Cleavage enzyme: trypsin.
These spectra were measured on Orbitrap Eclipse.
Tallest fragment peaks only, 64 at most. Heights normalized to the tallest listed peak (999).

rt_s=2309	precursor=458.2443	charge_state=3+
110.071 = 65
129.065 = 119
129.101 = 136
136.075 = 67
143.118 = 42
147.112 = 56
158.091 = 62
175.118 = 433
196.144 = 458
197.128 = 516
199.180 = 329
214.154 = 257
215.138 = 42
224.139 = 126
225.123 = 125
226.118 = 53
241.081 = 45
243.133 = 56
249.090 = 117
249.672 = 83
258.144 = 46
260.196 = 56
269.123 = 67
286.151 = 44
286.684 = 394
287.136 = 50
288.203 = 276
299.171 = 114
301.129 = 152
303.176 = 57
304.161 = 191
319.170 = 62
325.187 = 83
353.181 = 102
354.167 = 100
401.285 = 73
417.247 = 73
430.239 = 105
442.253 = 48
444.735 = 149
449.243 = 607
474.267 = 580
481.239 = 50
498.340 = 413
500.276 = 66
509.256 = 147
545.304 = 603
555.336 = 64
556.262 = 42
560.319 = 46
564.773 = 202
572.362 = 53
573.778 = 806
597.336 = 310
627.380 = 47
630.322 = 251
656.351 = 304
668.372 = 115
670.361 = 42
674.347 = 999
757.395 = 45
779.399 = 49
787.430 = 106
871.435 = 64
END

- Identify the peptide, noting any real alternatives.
  LIEENSDLRQR
Match probability: 0.99

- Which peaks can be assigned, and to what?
  y1-NH3 158.091 | y1 175.118 | a2 199.180 | y2-NH3 286.151 | y4++ 286.684 | y2 303.176 | y3-NH3 442.253 | y7++ 444.735 | y8++ 509.256 | y4-NH3 555.336 | y9-H2O++ 564.773 | y4 572.362 | y9++ 573.778 | y10++ 630.322 | y5-NH3 670.361 | y6-NH3 757.395 | y7-NH3 871.435
Apparently also in the isolation window: QIEAGIER/2 at m/z 458.25, with y2 304.161 | y3 417.247 | y4 474.267 | y5 545.304 | y6 674.347 | y7 787.430